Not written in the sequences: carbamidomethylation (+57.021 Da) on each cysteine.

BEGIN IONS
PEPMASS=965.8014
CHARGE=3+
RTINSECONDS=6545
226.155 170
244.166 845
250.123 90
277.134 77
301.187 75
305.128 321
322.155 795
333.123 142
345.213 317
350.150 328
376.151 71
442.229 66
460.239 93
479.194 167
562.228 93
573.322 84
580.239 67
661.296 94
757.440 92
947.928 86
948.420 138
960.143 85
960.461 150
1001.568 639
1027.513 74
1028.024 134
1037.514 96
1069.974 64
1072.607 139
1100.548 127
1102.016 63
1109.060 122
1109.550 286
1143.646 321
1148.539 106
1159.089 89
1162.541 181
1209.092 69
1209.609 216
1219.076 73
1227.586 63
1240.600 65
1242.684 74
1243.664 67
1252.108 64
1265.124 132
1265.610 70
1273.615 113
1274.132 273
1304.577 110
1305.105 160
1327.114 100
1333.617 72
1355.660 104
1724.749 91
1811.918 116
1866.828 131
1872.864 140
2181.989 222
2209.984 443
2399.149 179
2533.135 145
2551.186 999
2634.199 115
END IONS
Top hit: none found
Precursor neutral mass: 2894.382 Da

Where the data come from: The biological source of the sample is Sordaria macrospora. Sample details: strain: R19027 (wild type); genotype: wild type; genome: PRJNA391581; material: mycelium; time: 7 days; medium: BMM liquid medium; method: trypsin digestion, pH 8. The protease used was trypsin.